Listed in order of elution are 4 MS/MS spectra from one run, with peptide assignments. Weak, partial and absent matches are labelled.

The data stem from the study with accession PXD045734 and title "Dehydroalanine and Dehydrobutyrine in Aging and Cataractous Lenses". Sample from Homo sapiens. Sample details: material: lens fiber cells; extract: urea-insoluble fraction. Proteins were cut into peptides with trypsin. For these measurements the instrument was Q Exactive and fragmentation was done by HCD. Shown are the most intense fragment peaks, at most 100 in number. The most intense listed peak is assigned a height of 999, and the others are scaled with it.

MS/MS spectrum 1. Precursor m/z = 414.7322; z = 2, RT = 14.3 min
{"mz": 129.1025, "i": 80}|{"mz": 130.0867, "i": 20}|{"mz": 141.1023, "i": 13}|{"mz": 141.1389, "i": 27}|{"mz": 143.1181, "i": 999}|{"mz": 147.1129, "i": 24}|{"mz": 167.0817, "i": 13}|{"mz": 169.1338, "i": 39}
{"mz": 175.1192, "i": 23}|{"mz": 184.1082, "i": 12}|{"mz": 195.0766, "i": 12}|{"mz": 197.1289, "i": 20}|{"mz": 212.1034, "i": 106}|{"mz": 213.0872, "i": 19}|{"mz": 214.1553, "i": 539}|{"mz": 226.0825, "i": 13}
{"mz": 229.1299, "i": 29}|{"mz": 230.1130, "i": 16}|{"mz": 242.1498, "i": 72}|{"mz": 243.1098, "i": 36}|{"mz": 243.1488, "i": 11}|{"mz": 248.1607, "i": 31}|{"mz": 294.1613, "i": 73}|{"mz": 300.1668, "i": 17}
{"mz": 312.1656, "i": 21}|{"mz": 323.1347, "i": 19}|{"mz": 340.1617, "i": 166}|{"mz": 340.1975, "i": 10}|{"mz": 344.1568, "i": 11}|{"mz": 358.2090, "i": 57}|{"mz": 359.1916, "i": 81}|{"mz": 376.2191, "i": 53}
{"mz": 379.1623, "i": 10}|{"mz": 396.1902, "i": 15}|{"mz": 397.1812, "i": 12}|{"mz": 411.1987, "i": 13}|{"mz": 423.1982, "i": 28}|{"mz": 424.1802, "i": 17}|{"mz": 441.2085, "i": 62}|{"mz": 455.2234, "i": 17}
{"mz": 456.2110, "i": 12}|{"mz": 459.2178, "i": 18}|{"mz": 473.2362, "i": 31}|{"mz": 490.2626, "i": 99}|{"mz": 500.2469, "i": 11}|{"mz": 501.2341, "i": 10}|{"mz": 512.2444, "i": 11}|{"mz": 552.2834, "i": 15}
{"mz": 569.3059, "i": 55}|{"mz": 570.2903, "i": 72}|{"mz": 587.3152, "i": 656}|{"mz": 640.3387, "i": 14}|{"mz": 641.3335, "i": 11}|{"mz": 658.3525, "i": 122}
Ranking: no confident match

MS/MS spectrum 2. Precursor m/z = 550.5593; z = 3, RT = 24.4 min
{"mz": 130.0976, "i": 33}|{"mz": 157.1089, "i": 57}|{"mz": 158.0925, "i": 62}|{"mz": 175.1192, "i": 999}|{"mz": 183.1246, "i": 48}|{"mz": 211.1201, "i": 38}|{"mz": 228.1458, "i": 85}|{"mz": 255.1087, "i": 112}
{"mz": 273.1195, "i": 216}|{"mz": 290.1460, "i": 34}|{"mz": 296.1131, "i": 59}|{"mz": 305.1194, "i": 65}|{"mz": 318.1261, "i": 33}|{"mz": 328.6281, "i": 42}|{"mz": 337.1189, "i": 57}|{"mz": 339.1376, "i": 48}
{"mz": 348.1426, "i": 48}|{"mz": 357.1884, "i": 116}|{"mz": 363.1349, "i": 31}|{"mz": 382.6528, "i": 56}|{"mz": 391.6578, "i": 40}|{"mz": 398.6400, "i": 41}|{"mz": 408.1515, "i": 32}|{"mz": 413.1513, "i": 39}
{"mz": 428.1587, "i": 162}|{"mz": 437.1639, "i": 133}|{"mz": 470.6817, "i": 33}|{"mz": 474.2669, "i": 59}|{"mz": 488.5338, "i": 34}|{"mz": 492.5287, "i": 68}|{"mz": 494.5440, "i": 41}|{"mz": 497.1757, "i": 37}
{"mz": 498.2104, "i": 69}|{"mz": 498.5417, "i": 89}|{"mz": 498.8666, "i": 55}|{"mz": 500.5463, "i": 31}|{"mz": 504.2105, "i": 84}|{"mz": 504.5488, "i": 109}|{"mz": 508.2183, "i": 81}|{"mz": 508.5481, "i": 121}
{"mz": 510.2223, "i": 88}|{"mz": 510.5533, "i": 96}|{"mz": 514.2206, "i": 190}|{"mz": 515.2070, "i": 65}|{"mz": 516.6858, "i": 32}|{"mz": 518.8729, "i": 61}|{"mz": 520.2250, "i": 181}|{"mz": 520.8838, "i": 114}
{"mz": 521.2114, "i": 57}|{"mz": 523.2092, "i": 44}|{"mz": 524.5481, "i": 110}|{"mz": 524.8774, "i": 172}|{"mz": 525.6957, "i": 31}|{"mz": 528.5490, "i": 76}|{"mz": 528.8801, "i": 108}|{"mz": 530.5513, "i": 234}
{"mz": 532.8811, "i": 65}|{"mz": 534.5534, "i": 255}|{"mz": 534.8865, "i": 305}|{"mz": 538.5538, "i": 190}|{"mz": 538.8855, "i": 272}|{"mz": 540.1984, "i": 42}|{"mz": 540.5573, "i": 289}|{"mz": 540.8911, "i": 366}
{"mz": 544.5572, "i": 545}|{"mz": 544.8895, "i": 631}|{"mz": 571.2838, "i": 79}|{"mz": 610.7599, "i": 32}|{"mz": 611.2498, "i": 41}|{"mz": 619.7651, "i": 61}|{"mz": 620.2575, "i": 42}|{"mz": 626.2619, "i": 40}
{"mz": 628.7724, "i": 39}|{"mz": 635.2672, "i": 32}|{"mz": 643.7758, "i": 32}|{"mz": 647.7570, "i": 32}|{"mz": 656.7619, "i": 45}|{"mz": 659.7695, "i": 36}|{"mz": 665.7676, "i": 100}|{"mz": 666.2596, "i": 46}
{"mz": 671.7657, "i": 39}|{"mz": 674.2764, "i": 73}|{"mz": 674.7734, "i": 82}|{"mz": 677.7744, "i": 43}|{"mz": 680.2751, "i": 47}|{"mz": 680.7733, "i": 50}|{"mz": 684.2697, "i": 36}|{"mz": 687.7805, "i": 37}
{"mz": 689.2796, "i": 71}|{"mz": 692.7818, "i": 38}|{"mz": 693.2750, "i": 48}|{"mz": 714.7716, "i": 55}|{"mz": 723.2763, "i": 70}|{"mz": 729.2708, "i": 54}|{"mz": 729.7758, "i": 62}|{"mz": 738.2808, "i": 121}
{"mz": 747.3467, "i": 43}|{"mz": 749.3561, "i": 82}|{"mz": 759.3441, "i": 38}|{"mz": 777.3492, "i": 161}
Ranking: unassigned

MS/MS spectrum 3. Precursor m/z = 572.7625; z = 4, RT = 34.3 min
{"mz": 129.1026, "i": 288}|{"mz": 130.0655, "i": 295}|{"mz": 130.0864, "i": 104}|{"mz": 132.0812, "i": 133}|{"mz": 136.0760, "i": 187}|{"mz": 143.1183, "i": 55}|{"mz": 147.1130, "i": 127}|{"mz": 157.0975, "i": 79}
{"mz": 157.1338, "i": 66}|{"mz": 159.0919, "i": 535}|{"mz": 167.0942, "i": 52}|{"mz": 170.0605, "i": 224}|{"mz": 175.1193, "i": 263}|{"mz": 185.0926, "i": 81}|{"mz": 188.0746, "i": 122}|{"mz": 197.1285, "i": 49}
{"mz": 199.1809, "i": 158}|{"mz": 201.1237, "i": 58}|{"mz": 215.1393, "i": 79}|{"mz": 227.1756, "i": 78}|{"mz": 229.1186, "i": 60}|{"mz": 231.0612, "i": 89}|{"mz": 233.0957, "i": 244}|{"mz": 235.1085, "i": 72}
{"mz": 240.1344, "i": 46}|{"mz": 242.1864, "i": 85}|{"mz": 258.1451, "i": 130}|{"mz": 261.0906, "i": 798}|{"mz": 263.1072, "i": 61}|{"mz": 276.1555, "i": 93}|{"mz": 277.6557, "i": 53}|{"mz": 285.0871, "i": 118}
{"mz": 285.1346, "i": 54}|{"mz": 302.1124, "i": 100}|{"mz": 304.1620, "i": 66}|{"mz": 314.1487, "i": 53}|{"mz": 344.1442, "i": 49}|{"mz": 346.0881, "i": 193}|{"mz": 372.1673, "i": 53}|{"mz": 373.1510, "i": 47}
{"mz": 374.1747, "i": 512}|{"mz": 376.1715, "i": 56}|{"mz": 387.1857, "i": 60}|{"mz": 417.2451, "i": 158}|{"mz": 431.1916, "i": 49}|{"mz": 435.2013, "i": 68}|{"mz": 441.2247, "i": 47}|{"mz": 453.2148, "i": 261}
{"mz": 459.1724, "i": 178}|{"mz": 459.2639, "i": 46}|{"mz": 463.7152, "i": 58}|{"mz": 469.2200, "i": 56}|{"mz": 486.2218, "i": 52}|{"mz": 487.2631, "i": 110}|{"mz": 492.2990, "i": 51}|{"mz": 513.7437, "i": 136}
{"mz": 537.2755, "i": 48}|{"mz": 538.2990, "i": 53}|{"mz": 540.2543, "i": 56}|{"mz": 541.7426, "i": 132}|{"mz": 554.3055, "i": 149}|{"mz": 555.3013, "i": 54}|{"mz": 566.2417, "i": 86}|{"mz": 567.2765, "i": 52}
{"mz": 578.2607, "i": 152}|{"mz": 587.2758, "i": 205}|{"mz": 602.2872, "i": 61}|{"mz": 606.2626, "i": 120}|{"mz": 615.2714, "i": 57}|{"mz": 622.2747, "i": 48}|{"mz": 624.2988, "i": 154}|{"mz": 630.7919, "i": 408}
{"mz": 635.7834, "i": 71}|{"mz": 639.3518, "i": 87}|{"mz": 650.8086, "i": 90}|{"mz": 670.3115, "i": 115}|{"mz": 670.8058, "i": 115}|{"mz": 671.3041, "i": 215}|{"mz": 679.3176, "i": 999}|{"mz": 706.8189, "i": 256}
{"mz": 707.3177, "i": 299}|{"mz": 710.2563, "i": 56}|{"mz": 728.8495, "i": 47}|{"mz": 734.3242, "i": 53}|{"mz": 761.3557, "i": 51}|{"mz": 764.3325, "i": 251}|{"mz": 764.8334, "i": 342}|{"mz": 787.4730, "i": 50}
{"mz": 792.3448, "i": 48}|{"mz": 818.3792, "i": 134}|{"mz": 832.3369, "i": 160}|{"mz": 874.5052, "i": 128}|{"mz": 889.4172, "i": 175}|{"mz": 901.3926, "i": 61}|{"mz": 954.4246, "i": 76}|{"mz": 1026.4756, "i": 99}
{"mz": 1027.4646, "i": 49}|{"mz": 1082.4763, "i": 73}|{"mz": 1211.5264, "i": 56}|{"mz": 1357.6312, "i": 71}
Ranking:
1) MEIIDDDVPSFHAH[Carbamidomethyl]GYQEK [moderate]
Annotation:
147.1130: y(1)
276.1555: y(2)
567.2765: y(4)
624.2988: y(5)
818.3792: y(6)
889.4172: y(7)
1026.4756: y(8)
513.7437: y(8)++
587.2758: y(9)++
630.7919: y(10)++
1357.6312: y(11)
679.3176: y(11)++
453.2148: y(11)+++
728.8495: y(12)++
901.3926: y(15)++
261.0906: b(2)
374.1747: b(3)
487.2631: b(4)
602.2872: b(5)
832.3369: b(7)
129.1026: y(1)-H2O
130.0864: y(1)-NH3
258.1451: y(2)-H2O
387.1857: y(3)-NH3
622.2747: y(10)-NH3++
670.3115: y(11)-H2O++
670.8058: y(11)-NH3++
233.0957: a(2)
459.2639: a(4)
157.0975: internal PS-CO
185.0926: internal PS
197.1285: internal VP
199.1809: internal II-CO
201.1237: internal ID-CO
227.1756: internal II
229.1186: internal ID
231.0612: internal DD
235.1085: internal SF
285.1346: internal FH
344.1442: internal IDD
346.0881: internal DDD
372.1673: internal SFH
459.1724: internal IDDD
469.2200: internal PSFH
540.2543: internal PSFHA
136.0760: imm(Y)

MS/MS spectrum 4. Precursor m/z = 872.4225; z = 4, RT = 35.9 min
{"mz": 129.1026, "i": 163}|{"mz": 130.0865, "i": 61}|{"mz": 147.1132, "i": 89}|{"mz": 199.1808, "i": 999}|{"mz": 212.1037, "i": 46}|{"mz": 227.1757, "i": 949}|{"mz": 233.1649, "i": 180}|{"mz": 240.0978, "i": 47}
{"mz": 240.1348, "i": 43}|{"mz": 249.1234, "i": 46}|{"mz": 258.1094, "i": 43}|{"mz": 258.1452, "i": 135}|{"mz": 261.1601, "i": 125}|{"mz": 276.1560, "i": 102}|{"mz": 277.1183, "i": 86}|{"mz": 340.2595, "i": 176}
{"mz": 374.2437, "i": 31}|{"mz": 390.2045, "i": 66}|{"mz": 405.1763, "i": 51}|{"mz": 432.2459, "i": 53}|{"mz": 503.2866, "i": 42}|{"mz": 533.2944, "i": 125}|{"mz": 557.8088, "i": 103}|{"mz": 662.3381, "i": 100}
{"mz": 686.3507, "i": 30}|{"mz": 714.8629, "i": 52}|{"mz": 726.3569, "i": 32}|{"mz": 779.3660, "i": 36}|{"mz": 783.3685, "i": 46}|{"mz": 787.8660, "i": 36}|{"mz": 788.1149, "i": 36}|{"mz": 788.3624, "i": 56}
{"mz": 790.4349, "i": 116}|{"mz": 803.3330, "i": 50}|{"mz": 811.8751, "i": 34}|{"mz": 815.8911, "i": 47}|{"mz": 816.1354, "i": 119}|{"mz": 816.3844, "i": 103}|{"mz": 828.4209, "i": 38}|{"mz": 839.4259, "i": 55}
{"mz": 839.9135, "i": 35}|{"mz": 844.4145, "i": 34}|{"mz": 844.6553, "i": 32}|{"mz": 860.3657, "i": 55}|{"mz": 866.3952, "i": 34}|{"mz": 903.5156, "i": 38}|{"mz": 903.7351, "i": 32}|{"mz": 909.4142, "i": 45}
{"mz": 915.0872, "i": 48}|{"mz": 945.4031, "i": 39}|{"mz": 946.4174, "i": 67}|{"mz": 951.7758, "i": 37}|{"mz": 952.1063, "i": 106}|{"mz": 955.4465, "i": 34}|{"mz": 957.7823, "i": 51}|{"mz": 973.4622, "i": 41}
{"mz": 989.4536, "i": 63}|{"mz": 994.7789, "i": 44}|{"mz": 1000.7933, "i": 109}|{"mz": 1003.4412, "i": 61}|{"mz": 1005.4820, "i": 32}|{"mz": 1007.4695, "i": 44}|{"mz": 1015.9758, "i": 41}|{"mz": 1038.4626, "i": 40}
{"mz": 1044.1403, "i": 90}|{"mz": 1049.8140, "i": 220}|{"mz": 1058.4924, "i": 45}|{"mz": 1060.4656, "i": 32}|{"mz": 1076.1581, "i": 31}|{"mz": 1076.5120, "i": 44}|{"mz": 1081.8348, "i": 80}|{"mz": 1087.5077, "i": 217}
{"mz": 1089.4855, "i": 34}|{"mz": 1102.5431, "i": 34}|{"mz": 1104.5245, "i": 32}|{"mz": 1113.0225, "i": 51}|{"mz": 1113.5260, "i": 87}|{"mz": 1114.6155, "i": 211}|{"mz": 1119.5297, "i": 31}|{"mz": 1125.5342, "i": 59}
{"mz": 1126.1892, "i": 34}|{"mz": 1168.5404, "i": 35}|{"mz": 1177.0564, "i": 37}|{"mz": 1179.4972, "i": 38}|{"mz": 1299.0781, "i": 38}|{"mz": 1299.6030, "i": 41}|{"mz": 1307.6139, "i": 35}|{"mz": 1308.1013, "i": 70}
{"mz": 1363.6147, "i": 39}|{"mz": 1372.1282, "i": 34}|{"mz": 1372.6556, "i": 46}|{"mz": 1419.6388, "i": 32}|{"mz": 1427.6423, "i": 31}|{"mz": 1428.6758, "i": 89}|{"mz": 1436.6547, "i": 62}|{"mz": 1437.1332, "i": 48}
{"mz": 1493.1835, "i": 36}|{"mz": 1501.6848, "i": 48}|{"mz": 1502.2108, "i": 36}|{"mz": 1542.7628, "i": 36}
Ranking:
1) IIIFEQENFQGHSHELNGPC[Carbamidomethyl]PNLKETGVEK, carrying a sodium ion in place of a proton (+21.982 Da) at an undetermined site [strong]
Annotation:
147.1132: y(1)
276.1560: y(2)
432.2459: y(4)
533.2944: y(5)
662.3381: y(6)
790.4349: y(7)
903.5156: y(8)
1114.6155: y(10)
557.8088: y(10)++
686.3507: y(12)++
714.8629: y(13)++
1542.7628: y(14)
828.4209: y(15)++
1015.9758: y(18)++
1113.0225: y(20)++
1177.0564: y(21)++
1307.6139: y(23)++
1372.1282: y(24)++
915.0872: y(24)+++
957.7823: y(25)+++
1000.7933: y(26)+++
1049.8140: y(27)+++
1087.5077: y(28)+++
227.1757: b(2)
340.2595: b(3)
1058.4924: b(18)++
129.1026: y(1)-H2O
130.0865: y(1)-NH3
258.1452: y(2)-H2O
1007.4695: y(18)-NH3++
1104.5245: y(20)-NH3++
1168.5404: y(21)-NH3++
1363.6147: y(24)-NH3++
1427.6423: y(25)-NH3++
199.1808: a(2)
212.1037: internal PN
233.1649: internal IF-CO
240.0978: internal EQ-H2O
249.1234: internal FE-CO
258.1094: internal EQ
261.1601: internal IF
277.1183: internal FE
374.2437: internal IIF
390.2045: internal IFE
405.1763: internal FEQ
503.2866: internal IIFE
1113.5260: y(20)++ 13C